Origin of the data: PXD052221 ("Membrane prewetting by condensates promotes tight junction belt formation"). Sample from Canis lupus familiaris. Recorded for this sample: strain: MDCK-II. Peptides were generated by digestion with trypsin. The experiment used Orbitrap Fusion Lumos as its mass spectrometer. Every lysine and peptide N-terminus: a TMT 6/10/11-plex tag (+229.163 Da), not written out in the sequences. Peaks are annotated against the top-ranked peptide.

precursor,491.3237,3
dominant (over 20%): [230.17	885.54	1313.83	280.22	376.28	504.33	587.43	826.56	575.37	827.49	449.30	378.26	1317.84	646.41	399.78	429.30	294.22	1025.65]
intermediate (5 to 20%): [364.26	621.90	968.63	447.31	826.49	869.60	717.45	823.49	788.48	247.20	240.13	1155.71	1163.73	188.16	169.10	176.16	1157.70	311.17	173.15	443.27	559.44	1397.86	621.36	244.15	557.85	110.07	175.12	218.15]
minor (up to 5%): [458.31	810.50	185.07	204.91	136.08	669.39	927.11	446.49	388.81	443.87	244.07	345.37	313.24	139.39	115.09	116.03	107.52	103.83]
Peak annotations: [(376.28, "y1"), (447.31, "y2"), (504.33, "y3"), (575.37, "y4"), (646.41, "y5"), (717.45, "y6"), (788.48, "y7"), (885.54, "y8"), (443.27, "y8++"), (587.43, "b1"), (294.22, "b1++"), (378.26, "b3++"), (826.56, "b4"), (449.30, "b5++"), (968.63, "b6"), (1025.65, "b7"), (429.30, "y2-H2O"), (559.44, "a1"), (169.10, "internal-PA"), (240.13, "internal-PAA"), (311.17, "internal-PAAA"), (230.17, "tag ion")]
Candidates:
1) KPAAAAGAK - 99%
Modifications: only the fixed ones | Error: +0.1 ppm | Matched intensity: 58% | Bonds covered: 8 of 8 | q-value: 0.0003 | Order taken from the database: none